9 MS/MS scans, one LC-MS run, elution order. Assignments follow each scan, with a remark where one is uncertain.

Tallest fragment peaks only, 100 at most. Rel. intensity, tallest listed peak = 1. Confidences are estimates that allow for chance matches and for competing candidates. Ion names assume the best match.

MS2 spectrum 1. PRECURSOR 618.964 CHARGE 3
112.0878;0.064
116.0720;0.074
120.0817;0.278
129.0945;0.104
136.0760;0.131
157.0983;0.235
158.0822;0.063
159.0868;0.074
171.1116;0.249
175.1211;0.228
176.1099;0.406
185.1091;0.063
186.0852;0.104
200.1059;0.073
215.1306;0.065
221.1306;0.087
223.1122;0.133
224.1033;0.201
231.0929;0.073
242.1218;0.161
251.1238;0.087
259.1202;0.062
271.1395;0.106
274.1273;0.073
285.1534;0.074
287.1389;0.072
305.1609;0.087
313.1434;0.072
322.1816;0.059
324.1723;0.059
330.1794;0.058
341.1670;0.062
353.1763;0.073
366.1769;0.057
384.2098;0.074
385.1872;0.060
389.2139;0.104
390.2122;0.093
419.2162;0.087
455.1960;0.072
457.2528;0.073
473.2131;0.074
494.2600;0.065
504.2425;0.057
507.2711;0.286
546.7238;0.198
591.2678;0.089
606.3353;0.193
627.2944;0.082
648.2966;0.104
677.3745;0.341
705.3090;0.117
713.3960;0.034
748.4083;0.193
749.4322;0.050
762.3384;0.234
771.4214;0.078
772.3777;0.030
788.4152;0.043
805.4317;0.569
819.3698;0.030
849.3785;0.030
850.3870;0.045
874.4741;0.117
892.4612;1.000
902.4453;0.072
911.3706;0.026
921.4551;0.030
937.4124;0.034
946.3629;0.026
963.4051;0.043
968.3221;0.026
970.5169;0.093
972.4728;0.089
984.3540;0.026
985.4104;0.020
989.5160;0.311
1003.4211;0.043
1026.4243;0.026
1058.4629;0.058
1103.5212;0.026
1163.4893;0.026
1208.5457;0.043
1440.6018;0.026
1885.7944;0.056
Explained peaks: 175.1211 -> y1, 389.2139 -> y3, 504.2425 -> y4, 591.2678 -> y5, 648.2966 -> y6, 705.3090 -> y7, 762.3384 -> y8, 849.3785 -> y9, 963.4051 -> y10, 171.1116 -> b2, 892.4612 -> b9, 287.1389 -> y5-H2O^2+, 473.2131 -> y10-H2O^2+, 1003.4211 -> y11-NH3, 1440.6018 -> y15-H2O, 874.4741 -> b9-H2O, 112.0878 -> imm(R-NH3), 136.0760 -> imm(Y)
What it could be:
* VAILSYSTGNSGGGSDVDR, 99%
PTMs: none; Intensity explained: 29%; Cleavages seen: 10 of 18; Species: Corynebacterium glutamicum
Likely also present: FTPSGAAVANFR (2+, m/z 619.32): 606.3353 -> y5, 677.3745 -> y6, 748.4083 -> y7, 805.4317 -> y8, 989.5160 -> y10

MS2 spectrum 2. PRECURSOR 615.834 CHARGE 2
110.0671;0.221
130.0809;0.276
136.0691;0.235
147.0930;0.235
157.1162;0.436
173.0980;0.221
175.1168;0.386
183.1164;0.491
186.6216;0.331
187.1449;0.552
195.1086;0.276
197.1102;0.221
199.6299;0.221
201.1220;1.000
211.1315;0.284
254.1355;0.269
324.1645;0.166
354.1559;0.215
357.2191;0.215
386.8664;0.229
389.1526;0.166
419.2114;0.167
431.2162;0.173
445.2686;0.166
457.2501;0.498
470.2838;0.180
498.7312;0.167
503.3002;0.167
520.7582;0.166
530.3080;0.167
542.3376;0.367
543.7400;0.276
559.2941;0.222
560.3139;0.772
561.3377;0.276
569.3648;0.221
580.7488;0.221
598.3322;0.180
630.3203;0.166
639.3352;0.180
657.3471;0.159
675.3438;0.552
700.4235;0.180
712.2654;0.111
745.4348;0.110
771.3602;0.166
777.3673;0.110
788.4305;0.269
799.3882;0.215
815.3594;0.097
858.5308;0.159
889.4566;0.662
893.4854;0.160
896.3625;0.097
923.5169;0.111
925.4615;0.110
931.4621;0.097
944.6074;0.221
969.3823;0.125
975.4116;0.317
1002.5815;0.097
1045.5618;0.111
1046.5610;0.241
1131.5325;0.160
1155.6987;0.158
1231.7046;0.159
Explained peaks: 175.1168 -> y1, 503.3002 -> y5, 560.3139 -> y6, 675.3438 -> y7, 788.4305 -> y8, 889.4566 -> y9, 201.1220 -> a2
What it could be:
* EVLTIDGAVASR, 98%
PTMs: none; Intensity explained: 23%; Cleavages seen: 6 of 11; Species: Corynebacterium glutamicum

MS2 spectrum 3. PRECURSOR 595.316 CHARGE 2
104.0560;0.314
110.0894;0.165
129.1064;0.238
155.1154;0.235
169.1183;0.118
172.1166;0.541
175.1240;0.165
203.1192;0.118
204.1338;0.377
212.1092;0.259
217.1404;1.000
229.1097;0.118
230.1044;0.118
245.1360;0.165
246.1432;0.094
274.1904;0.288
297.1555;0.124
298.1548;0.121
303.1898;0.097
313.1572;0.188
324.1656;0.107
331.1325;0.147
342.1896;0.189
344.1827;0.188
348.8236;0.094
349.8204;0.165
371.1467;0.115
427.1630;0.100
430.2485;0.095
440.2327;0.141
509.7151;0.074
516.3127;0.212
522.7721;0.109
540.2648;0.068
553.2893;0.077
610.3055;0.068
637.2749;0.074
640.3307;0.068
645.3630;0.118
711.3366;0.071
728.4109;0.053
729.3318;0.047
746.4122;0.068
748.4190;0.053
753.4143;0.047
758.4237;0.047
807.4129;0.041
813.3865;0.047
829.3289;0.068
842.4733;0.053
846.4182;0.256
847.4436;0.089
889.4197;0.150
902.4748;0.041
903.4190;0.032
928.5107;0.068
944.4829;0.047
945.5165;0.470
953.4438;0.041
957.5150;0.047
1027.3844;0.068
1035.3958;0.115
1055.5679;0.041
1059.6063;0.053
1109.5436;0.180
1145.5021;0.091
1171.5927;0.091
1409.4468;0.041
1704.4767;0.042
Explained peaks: 175.1240 -> y1, 274.1904 -> y2, 516.3127 -> y4, 846.4182 -> y7, 945.5165 -> y8, 245.1360 -> b2, 217.1404 -> a2, 104.0560 -> imm(M)
What it could be:
* MIVTNDLEVR, 90%
PTMs: none; Intensity explained: 30%; Cleavages seen: 5 of 9; Species: Corynebacterium glutamicum

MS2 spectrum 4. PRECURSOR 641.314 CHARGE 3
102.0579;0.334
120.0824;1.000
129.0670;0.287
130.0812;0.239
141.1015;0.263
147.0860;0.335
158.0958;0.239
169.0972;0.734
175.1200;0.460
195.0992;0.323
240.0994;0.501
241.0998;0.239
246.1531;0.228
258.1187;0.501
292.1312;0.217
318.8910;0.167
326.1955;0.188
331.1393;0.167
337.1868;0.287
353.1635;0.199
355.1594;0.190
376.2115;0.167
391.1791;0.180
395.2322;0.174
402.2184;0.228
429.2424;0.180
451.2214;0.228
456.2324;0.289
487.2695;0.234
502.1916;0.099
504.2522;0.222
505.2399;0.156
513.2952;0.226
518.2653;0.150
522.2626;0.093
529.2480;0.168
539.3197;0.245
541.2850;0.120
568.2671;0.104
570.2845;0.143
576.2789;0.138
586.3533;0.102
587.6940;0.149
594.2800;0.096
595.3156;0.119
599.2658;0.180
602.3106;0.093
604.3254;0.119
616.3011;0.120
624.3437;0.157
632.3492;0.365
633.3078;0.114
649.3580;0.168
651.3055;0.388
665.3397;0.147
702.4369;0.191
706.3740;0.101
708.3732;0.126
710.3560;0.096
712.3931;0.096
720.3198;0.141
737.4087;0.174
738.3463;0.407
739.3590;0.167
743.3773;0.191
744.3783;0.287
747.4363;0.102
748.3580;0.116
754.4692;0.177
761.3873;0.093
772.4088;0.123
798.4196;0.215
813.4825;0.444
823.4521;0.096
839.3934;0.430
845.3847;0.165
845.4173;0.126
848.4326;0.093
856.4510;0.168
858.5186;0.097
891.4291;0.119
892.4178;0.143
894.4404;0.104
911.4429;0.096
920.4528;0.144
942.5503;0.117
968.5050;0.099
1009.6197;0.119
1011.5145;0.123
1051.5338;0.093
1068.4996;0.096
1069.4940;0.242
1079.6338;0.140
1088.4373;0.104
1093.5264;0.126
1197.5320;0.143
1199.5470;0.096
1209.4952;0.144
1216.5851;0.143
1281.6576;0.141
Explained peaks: 175.1200 -> y1, 246.1531 -> y2, 651.3055 -> y5, 738.3463 -> y6, 839.3934 -> y7, 1068.4996 -> y10, 633.3078 -> y5-H2O, 892.4178 -> y8-H2O, 240.0994 -> b2-H2O, 451.2214 -> b4-NH3, 522.2626 -> b5-NH3, 894.4404 -> b9-NH3, 337.1868 -> int PAPA, 120.0824 -> imm(F)
What it could be:
* EQLPAPAFGTATSFEEAR, 90%
PTMs: none; Intensity explained: 22%; Cleavages seen: 6 of 17; Species: Corynebacterium glutamicum

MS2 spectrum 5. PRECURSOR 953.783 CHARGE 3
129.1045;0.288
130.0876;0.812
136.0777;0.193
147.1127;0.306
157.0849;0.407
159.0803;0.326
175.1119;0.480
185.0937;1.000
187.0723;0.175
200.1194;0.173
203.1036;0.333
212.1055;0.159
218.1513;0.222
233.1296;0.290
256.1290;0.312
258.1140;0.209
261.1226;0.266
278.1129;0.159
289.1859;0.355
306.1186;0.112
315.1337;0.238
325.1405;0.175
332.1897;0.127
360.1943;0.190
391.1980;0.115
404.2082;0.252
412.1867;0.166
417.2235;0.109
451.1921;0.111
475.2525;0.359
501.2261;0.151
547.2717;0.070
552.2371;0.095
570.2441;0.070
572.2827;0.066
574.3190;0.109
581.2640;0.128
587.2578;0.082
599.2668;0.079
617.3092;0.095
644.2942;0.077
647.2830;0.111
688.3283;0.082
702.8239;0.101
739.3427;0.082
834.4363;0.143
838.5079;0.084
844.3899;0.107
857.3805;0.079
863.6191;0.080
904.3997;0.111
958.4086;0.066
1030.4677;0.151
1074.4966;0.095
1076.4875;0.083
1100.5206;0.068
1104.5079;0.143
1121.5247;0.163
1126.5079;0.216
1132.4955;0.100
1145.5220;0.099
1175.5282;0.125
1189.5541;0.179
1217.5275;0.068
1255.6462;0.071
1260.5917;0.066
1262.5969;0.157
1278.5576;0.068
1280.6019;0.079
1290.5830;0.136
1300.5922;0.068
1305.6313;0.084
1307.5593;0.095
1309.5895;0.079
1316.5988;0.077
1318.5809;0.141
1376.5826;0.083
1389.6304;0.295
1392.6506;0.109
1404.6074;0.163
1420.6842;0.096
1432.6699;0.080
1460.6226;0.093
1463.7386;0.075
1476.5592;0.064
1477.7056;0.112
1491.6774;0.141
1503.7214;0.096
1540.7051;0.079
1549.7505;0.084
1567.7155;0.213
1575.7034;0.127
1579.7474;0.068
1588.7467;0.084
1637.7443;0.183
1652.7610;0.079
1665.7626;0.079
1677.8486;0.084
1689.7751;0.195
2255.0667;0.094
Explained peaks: 147.1127 -> y1, 218.1513 -> y2, 289.1859 -> y3, 404.2082 -> y4, 475.2525 -> y5, 574.3190 -> y6, 834.4363 -> y8, 1477.7056 -> y14, 203.1036 -> b2, 130.0876 -> y1-NH3, 360.1943 -> y7-H2O^2+, 1104.5079 -> y11-NH3, 1588.7467 -> y15-H2O, 185.0937 -> b2-H2O, 256.1290 -> b3-H2O, 391.1980 -> int LYN, 136.0777 -> imm(Y)
What it could be:
* TTASSSALYNWAEAREEASPYVADAAK, 90%
PTMs: none; Intensity explained: 32%; Cleavages seen: 9 of 26; Species: Corynebacterium glutamicum

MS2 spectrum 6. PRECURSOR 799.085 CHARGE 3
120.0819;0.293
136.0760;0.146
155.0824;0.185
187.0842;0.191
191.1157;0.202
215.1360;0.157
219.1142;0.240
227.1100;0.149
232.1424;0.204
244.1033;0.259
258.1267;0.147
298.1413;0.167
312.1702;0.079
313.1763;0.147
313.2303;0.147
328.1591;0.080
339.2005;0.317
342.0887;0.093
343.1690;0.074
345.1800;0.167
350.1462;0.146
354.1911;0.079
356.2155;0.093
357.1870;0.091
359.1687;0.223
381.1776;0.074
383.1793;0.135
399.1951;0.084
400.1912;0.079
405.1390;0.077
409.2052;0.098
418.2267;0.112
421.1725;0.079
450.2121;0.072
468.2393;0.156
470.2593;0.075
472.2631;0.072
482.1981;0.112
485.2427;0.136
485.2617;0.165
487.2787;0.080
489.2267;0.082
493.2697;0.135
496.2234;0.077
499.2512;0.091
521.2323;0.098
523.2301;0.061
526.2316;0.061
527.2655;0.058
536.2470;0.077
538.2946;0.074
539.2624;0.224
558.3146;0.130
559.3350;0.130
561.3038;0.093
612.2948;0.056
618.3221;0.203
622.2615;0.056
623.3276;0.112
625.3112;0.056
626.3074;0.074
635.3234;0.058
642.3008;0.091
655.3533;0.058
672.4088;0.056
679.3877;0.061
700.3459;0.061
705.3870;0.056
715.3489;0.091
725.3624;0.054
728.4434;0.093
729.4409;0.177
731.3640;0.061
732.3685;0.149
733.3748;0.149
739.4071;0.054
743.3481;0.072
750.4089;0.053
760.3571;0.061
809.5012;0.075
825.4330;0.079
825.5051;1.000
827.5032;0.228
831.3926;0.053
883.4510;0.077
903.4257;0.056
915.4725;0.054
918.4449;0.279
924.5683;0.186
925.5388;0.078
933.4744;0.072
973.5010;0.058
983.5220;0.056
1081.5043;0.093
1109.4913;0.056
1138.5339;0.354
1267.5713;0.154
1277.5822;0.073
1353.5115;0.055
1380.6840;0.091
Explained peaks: 728.4434 -> y7, 825.5051 -> y8, 924.5683 -> y9, 345.1800 -> b3, 642.3008 -> b6, 743.3481 -> b7, 356.2155 -> y7-NH3^2+, 739.4071 -> y14-NH3^2+
What it could be:
* DKTPEATSAVLDQDVPGIAQALR, 90%
PTMs: none; Intensity explained: 14%; Cleavages seen: 6 of 22; Species: Corynebacterium glutamicum
Likely also present: FALEGYWNGSIEGR (2+, m/z 799.88): 219.1142 -> b2, 232.1424 -> y2, 561.3038 -> y5, 618.3221 -> y6, 732.3685 -> y7, 918.4449 -> y8, 1081.5043 -> y9, 1138.5339 -> y10, 1267.5713 -> y11

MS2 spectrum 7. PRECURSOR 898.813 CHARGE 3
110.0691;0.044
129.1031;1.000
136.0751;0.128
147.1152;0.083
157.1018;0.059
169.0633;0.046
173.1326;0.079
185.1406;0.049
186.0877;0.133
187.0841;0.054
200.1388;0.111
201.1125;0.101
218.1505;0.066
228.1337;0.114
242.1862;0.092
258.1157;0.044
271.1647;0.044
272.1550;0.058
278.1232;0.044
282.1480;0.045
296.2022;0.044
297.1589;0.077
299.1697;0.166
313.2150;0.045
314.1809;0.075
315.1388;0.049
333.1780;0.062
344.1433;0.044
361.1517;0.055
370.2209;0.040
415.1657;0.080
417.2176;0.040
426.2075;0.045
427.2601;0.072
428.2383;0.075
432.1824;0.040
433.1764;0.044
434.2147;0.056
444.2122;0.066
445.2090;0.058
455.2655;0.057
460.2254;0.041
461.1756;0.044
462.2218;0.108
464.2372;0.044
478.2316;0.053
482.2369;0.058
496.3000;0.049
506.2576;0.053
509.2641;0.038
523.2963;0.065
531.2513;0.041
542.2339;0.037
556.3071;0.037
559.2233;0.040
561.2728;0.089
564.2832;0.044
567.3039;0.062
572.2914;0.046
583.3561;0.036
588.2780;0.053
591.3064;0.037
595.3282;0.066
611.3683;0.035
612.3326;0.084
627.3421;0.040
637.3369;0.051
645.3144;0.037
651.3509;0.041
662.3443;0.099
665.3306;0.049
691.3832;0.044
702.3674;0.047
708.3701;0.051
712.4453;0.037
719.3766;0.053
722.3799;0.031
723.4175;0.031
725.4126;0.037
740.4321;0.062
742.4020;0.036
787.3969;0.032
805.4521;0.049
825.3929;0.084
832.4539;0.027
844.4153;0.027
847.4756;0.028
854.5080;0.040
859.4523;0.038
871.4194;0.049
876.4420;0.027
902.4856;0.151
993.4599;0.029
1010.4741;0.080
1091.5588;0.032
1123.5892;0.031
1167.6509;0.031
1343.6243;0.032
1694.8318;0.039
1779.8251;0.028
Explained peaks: 147.1152 -> y1, 218.1505 -> y2, 333.1780 -> y3, 462.2218 -> y4, 662.3443 -> y6, 825.3929 -> y7, 1010.4741 -> y9, 1343.6243 -> y12, 242.1862 -> b2, 427.2601 -> b4, 740.4321 -> b7, 129.1031 -> y1-H2O, 200.1388 -> y2-H2O, 444.2122 -> y4-H2O, 645.3144 -> y6-NH3, 993.4599 -> y9-NH3, 296.2022 -> b3-NH3, 723.4175 -> b7-NH3, 136.0751 -> imm(Y)
What it could be:
* IKANIAEILKQEGYIANYTVEDAK, 90%
PTMs: none; Intensity explained: 35%; Cleavages seen: 11 of 23; Species: Corynebacterium glutamicum

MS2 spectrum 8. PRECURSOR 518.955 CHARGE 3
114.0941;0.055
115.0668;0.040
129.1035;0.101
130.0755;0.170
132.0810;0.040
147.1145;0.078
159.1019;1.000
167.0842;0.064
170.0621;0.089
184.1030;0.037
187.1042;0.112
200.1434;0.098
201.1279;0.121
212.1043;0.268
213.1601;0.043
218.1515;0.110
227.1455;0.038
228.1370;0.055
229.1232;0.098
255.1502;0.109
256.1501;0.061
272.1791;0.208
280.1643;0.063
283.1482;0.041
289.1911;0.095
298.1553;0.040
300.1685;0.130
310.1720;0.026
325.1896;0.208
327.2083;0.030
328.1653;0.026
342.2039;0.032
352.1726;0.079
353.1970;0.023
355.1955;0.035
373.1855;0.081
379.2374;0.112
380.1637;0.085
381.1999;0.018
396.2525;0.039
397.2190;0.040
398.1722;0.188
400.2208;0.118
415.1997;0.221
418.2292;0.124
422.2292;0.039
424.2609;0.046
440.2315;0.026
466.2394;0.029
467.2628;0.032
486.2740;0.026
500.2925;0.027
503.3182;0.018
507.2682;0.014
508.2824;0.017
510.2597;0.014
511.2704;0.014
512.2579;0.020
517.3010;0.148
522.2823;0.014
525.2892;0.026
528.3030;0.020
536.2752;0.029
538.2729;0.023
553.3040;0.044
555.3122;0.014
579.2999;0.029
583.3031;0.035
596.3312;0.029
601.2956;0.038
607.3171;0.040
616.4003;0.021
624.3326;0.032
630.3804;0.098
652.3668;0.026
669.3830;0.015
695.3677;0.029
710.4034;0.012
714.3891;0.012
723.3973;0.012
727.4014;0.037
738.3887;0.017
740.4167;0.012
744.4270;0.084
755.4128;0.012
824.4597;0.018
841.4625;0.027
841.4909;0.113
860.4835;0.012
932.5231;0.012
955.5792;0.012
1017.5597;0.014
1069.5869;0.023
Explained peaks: 147.1145 -> y1, 218.1515 -> y2, 289.1911 -> y3, 418.2292 -> y4, 517.3010 -> y5, 630.3804 -> y6, 744.4270 -> y7, 841.4909 -> y8, 1069.5869 -> y10, 187.1042 -> b2, 373.1855 -> b3, 486.2740 -> b4, 601.2956 -> b5, 714.3891 -> b6, 129.1035 -> y1-H2O, 400.2208 -> y4-H2O, 727.4014 -> y7-NH3, 824.4597 -> y8-NH3, 325.1896 -> int IPN, 342.2039 -> int LDI, 415.1997 -> int WLD, 553.3040 -> int PNLVE
What it could be:
* SVWLDIPNLVEAAK, 99%
PTMs: none; Intensity explained: 30%; Cleavages seen: 12 of 13; Species: Corynebacterium glutamicum

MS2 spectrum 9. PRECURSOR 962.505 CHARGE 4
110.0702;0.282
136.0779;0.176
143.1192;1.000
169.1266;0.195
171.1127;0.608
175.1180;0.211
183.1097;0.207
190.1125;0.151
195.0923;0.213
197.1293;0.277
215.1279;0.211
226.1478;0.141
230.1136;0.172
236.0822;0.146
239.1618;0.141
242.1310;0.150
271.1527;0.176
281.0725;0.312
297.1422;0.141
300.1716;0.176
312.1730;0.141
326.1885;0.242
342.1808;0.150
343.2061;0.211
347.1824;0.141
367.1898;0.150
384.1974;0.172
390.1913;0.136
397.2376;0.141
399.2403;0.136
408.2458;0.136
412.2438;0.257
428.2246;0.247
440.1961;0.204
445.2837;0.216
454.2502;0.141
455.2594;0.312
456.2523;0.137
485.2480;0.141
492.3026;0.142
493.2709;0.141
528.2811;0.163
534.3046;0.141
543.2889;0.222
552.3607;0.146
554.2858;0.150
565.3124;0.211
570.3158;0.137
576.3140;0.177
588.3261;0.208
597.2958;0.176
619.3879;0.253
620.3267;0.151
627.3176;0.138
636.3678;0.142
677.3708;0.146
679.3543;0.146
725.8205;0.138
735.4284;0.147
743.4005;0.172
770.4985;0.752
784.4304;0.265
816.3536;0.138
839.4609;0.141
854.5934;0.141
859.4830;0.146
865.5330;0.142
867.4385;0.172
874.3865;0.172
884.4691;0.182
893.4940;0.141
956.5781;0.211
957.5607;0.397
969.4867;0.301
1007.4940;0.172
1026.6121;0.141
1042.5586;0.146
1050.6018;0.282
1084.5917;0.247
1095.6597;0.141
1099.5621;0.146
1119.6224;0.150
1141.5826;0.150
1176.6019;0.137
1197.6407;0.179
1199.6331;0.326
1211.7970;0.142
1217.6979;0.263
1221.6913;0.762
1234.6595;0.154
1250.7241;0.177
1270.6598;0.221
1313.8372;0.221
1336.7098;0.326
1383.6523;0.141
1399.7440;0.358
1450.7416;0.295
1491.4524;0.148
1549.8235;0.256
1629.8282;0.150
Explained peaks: 175.1180 -> y1, 770.4985 -> y7, 1084.5917 -> y10, 1221.6913 -> y11, 1336.7098 -> y12, 1450.7416 -> y13, 1549.8235 -> y14, 171.1127 -> b2, 271.1527 -> y2-H2O, 428.2246 -> y4-NH3, 534.3046 -> y10-NH3^2+, 1197.6407 -> b12-NH3, 143.1192 -> a2, 230.1136 -> int GAT, 110.0702 -> imm(H)
What it could be:
* AVGATSIETEVRTGTPVEALMAIVNDHQADLLVVGNR, 60%

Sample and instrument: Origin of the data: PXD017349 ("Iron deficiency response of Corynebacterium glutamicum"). Sample from Corynebacterium glutamicum ATCC 13032. Conditions of this sample: strain: ATCC 13032; genotype: wild type; material: cells; medium: glucose minimal medium; time: late exponential phase; treatment: regular iron; dose: 36 µM iron. Proteolysis was carried out with trypsin. The instrument used was TripleTOF 6600.